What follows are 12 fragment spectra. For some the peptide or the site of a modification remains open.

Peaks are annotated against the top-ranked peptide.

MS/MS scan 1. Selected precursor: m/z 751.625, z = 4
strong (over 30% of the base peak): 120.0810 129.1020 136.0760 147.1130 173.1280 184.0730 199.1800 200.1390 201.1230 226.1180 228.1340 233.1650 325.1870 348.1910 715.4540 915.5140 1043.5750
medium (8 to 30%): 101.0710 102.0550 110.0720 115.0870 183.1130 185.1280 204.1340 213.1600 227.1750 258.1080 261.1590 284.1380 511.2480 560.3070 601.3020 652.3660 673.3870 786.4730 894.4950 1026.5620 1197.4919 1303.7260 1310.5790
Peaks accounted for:
y1+ +K: 147.1130
y10+: 1197.4919
y11+ +L: 1310.5790
b2+ +LL: 227.1750
b5+ +EMN: 601.3020
y1-H2O+: 129.1020
a2+: 199.1800
internal ADA: 258.1080
internal PQV: 325.1870
internal PQVAD: 511.2480
Imm-Q: 101.0710
Imm-E: 102.0550
Imm-H: 110.0720
Imm-F: 120.0810
Best candidate: LLEMNLVNAPQVADAILGNDMFSHFDK with an M+1 precursor
Confidence: 0.50
Competing matches: LLEMNLVN(+0.98)APQVADAILGNDMFSHFDK - 0.05; something else - 0.45
Deamidation and a 13C precursor both add about 1 Da.
Neutral mass: 3002.471 Da (M+1 peak)

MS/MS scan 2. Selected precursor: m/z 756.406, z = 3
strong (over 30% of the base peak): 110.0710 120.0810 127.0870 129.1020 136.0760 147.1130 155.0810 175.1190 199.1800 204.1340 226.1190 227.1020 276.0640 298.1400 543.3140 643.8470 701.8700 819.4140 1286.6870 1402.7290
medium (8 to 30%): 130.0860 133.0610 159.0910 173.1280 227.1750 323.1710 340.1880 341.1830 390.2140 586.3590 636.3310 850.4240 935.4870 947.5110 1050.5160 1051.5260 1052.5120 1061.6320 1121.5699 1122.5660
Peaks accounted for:
y1+ +R: 175.1190
y6+: 636.3310
y8+ +DV: 850.4240
y10+ +AM: 1052.5120
b2++ +KK: 129.1020
Imm-F: 120.0810
Best candidate: KKDFVILGGGQAAMDVTTTSAR with an M+1 precursor
Confidence: 0.55
Competing matches: something else - 0.45
Neutral mass: 2266.196 Da (M+1 peak)

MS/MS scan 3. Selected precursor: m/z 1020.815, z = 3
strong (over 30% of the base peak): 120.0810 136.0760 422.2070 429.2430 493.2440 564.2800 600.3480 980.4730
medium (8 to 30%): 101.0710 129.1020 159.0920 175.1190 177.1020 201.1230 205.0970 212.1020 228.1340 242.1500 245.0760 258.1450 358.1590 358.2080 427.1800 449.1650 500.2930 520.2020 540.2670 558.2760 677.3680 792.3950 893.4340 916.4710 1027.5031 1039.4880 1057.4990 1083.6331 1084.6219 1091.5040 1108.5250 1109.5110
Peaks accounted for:
y3+ +M(+15.99)QK: 422.2070
y4+ +A: 493.2440
y5+ +A: 564.2800
y6+ +I: 677.3680
y7+ +D: 792.3950
y8+ +T: 893.4340
y9+ +S: 980.4730
y10+ +Q: 1108.5250
b2+ +IS: 201.1230
b5+ +LDE: 558.2760
b9+: 1057.4990
y1-H2O+: 129.1020
y2-NH3+: 258.1450
y3-CH4SO+: 358.2080
y4-CH4SO+: 429.2430
y9-CH4SO+: 916.4710
y10-NH3+: 1091.5040
b5-H2O+: 540.2670
b9-H2O+: 1039.4880
internal GF-CO: 177.1020
internal GF: 205.0970
internal VQ: 228.1340
internal LQ: 242.1500
internal DE: 245.0760
internal LDE: 358.1590
internal GFED: 449.1650
Imm-Q: 101.0710
Imm-F: 120.0810
Imm-Y: 136.0760
Best candidate: ISLDELQEEIAGFEDYVQSTDIAAM(+15.99)QK with an M+1 precursor
Confidence: 0.80
Competing matches: ISLDELQEEIAGFEDYVQ(+0.98)STDIAAM(+15.99)QK - 0.10
Deamidation and a 13C precursor both add about 1 Da.
Protein match: Elongation factor 1-beta (NCU06035, Q7S4F0)
Location: 204-230
Neutral mass: 3059.423 Da (M+1 peak)

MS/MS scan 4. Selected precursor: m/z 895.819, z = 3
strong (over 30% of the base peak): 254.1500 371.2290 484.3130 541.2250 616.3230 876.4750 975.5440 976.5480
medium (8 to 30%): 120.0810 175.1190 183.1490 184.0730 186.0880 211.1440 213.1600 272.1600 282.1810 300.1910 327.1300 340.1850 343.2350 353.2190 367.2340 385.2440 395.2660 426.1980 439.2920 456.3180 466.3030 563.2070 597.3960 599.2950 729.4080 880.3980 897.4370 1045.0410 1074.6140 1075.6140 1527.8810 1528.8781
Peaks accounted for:
y1+ +R: 175.1190
y5+: 616.3230
y6+ +L: 729.4080
y7+ +F: 876.4750
y8+ +V: 975.5440
y9+ +V: 1074.6140
y18++: 1045.0410
b3+ +ASL: 272.1600
b4+ +V: 371.2290
b5+ +L: 484.3130
b6+ +I: 597.3960
y5-NH3+: 599.2950
b3-H2O+: 254.1500
b4-H2O+: 353.2190
b5-H2O+: 466.3030
a4+: 343.2350
a5+: 456.3180
internal IP-CO: 183.1490
internal IP: 211.1440
internal LV: 213.1600
internal LPA: 282.1810
internal SLV: 300.1910
internal PND: 327.1300
internal PIE: 340.1850
internal LPAL: 395.2660
internal PNDV: 426.1980
internal PNDVD(+21.98): 563.2070
Imm-F: 120.0810
y8+ M+1: 976.5480
y9+ M+1: 1075.6140
Best candidate: ASLVLIPNDVDPIELVVFLPALC(+57.02)R, carrying a sodium ion in place of a proton (+21.982 Da) at an undetermined site
Confidence: 0.40
Competing matches: something else - 0.60
Neutral mass: 2684.435 Da

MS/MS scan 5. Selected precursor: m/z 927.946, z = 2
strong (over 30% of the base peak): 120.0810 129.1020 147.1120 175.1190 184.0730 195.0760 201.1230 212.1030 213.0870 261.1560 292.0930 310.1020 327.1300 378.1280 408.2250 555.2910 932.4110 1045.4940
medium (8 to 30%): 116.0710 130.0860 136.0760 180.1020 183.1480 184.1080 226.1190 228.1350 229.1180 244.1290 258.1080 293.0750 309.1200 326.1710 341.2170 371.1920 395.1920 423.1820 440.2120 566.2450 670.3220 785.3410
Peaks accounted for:
y1+ +K: 147.1120
y2+ +N: 261.1560
y3+ +F: 408.2250
y4+ +F: 555.2910
y5+ +D: 670.3220
y6+ +D: 785.3410
y7+ +F: 932.4110
y8+ +L: 1045.4940
b2+ +NP: 212.1030
b3+ +D: 327.1300
b4+ +L: 440.2120
y1-H2O+: 129.1020
y1-NH3+: 130.0860
y2-NH3+: 244.1290
b2-NH3+: 195.0760
b3-H2O+: 309.1200
b3-NH3+: 310.1020
b4-NH3+: 423.1820
b5-NH3+: 566.2450
a2+: 184.1080
internal DL-CO: 201.1230
internal PD: 213.0870
internal NL: 228.1350
internal DL: 229.1180
internal E(+14.02)N: 258.1080
internal PDL: 326.1710
internal NLL: 341.2170
internal LE(+14.02)N: 371.1920
internal FDD: 378.1280
Imm-F: 120.0810
Best candidate: NPDLE(+14.02)NLLFDDFFNK
Confidence: 0.90
Protein match: 6-phosphogluconate dehydrogenase, decarboxylating (ppm-2, Q7SFZ4)
Location: 385-399
Neutral mass: 1853.877 Da

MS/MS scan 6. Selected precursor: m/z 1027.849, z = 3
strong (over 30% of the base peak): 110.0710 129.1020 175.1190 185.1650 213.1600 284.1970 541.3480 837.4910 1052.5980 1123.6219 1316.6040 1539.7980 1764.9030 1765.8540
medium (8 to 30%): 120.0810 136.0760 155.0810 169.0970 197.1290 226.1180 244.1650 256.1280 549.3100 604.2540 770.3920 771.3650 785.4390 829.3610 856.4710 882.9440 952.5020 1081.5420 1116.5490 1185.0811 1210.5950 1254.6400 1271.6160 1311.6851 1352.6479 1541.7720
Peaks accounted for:
y1+ +R: 175.1190
y4+ +LFN: 549.3100
y6+ +HV: 785.4390
y7+ +A: 856.4710
y9+ +PV: 1052.5980
y10+ +A: 1123.6219
y12+ +GM: 1311.6851
y14+ +PM: 1539.7980
y14++: 770.3920
y17+ +PGA: 1764.9030
y17++: 882.9440
b2+ +VL: 213.1600
b3+ +A: 284.1970
b17+: 1541.7720
b17++: 771.3650
a2+: 185.1650
internal PG: 155.0810
internal AP: 169.0970
internal PV: 197.1290
internal PGA: 226.1180
Imm-H: 110.0710
Imm-F: 120.0810
Best candidate: VLAADATAHANSGHPGAPMGMAPVAHVLFNR with an M+1 precursor
Confidence: 0.80
Competing matches: VLAADATAHAN(+0.98)SGHPGAPMGMAPVAHVLFNR - 0.05
Deamidation and a 13C precursor both add about 1 Da.
Protein match: Transketolase (NCU01328, F5HDV2)
Location: 17-47
Neutral mass: 3080.525 Da (M+1 peak)

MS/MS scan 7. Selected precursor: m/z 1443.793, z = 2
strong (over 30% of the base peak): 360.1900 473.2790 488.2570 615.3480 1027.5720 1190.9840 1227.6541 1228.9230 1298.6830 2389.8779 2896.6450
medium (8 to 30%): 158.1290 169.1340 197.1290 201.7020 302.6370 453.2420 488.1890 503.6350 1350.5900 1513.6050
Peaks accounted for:
y5+: 488.2570
y10+: 1027.5720
y12+ +AE: 1227.6541
y13+ +A: 1298.6830
b6+: 453.2420
internal PVY: 360.1900
Best candidate: VGAGAPVYLAAVLEYLAAEILELAGNAAR with an M+1 precursor
Confidence: 0.60
Competing matches: something else - 0.40
Neutral mass: 2885.571 Da (M+1 peak)

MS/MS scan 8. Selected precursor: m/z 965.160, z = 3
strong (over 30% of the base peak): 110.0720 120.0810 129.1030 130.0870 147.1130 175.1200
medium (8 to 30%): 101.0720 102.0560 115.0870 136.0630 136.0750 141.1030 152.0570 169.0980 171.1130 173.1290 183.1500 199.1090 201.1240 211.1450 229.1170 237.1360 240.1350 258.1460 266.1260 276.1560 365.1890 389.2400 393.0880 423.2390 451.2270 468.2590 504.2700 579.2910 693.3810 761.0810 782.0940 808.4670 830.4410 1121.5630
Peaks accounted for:
y1+ +K: 147.1130
y2+ +E: 276.1560
y3+ +L: 389.2400
y4+ +D: 504.2700
b4+: 451.2270
b5+ +Q: 579.2910
y1-H2O+: 129.1030
y1-NH3+: 130.0870
y2-H2O+: 258.1460
a4+: 423.2390
Imm-Q: 101.0720
Imm-E: 102.0560
Imm-H: 110.0720
Best candidate: VDVHQSVQC(+57.02)Q(+0.98)QLALALRDEVVDLEK
Confidence: 0.25
Competing matches: VDVHQSVQC(+57.02)QQ(+0.98)LALALRDEVVDLEK - 0.25; VDVHQSVQ(+0.98)C(+57.02)QQLALALRDEVVDLEK - 0.20; VDVHQSVQC(+57.02)QQLALALRDEVVDLEK with an M+1 precursor - 0.10; something else - 0.20
Protein match: 5-methyltetrahydropteroyltriglutamate--homocysteine S-methyltransferase (met-8, Q1K5P6)
Location: 576-600
Neutral mass: 2892.458 Da

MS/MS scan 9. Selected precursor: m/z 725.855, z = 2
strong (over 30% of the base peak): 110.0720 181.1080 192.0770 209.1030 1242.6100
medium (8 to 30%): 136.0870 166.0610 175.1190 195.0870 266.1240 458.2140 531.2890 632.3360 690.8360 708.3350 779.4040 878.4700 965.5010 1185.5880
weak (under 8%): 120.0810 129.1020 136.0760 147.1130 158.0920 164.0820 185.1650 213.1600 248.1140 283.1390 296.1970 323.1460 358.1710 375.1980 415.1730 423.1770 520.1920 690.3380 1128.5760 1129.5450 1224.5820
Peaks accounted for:
y1+ +R: 175.1190
y3+ +GE(+14.02): 375.1980
y5+ +GV: 531.2890
y6+ +T: 632.3360
y7+ +F: 779.4040
y8+ +V: 878.4700
y9+ +S: 965.5010
y10+ +Y: 1128.5760
y11+ +G: 1185.5880
y12+ +G: 1242.6100
y13++ +H: 690.3380
b2+ +AH: 209.1030
b3+ +G: 266.1240
b4+ +G: 323.1460
y1-NH3+: 158.0920
y3-NH3+: 358.1710
b3-H2O+: 248.1140
a2+: 181.1080
internal HG: 195.0870
internal HGGY: 415.1730
Imm-H: 110.0720
Imm-F: 120.0810
Imm-Y: 136.0760
y13++ M+1: 690.8360
Best candidate: AHGGYSVFTGVGE(+14.02)R
Confidence: 0.90
Protein match: ATP synthase subunit beta, mitochondrial (atp-2, P23704)
Location: 215-228
Neutral mass: 1449.695 Da

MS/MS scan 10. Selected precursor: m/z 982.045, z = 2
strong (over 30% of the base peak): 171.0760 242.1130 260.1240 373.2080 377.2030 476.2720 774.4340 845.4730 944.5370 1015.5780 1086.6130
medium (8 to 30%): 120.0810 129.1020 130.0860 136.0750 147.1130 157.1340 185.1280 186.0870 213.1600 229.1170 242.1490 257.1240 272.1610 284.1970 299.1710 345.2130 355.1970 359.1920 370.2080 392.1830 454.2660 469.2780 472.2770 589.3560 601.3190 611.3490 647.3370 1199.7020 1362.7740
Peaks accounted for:
y1+ +K: 147.1130
y3+ +SE(+14.02): 377.2030
y4+ +V: 476.2720
y5+ +L: 589.3560
y7+ +GQ: 774.4340
y8+ +A: 845.4730
y9+ +V: 944.5370
y10+ +A: 1015.5780
y11+ +A: 1086.6130
y12+ +I: 1199.7020
y13+ +Y: 1362.7740
b3+ +STA: 260.1240
b4+ +I: 373.2080
b5+ +V: 472.2770
b6+ +E: 601.3190
y1-H2O+: 129.1020
y1-NH3+: 130.0860
y2-H2O+: 272.1610
y3-H2O+: 359.1920
b2-H2O+: 171.0760
b3-H2O+: 242.1130
b4-H2O+: 355.1970
b5-H2O+: 454.2660
a4+: 345.2130
internal AI-CO: 157.1340
internal AI: 185.1280
internal GQ: 186.0870
internal IV: 213.1600
internal VE: 229.1170
internal QL: 242.1490
internal AGQ: 257.1240
internal AIV: 284.1970
internal GQL: 299.1710
internal AGQL: 370.2080
internal VEY: 392.1830
Imm-Y: 136.0750
Best candidate: STAIVEYIAAVAGQLVSE(+14.02)K
Confidence: 0.90
Protein match: Elongation factor 3 (NCU07922, Q7S9Z6)
Location: 365-383
Neutral mass: 1962.075 Da

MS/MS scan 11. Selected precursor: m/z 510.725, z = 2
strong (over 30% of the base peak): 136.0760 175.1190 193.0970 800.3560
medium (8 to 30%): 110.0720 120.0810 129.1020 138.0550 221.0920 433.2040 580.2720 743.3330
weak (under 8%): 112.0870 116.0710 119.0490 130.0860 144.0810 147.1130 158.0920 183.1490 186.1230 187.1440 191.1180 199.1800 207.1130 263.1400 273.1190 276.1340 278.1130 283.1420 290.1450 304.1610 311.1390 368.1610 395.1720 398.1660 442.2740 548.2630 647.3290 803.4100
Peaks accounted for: -
Best candidate: no peptide assigned
Neutral mass: 1019.435 Da

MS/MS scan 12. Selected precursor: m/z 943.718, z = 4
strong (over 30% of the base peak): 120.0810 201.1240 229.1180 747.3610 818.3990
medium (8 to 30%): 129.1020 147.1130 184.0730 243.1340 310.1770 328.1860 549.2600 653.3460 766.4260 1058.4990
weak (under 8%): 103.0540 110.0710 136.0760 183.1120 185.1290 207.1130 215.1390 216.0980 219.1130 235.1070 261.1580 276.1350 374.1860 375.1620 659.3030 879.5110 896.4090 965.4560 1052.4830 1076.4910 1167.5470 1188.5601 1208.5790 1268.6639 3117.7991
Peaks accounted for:
y1+ +K: 147.1130
y2+ +Y: 310.1770
y5+ +TEI: 653.3460
y6+ +L: 766.4260
y7+ +I: 879.5110
y10+ +FQN: 1268.6639
b2+ +FA: 219.1130
b10+: 1188.5601
b11++ +E: 659.3030
y1-H2O+: 129.1020
b22-NH3++: 1208.5790
Imm-H: 110.0710
Imm-F: 120.0810
Imm-Y: 136.0760
Best candidate: FAEENHLSFIETSALDATN(+0.98)VELAFQNILTEIYK
Confidence: 0.55
Competing matches: FAEENHLSFIETSALDATNVELAFQNILTEIYK with an M+1 precursor - 0.20; FAEENHLSFIETSALDATNVELAFQN(+0.98)ILTEIYK - 0.10; something else - 0.15
Deamidation and a 13C precursor both add about 1 Da.
Protein match: GTP-binding protein ypt3 (NCU01523, F5H8U4)
Location: 140-172
Neutral mass: 3770.843 Da

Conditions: organism=Neurospora crassa. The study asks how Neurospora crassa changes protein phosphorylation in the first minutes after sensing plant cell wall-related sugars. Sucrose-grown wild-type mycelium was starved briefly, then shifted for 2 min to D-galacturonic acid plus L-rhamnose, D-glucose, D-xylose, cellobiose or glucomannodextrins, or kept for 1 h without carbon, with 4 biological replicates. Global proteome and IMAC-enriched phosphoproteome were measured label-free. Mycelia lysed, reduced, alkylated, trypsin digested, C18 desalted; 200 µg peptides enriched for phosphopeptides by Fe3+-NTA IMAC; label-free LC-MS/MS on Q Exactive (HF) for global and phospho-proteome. Enzyme: trypsin.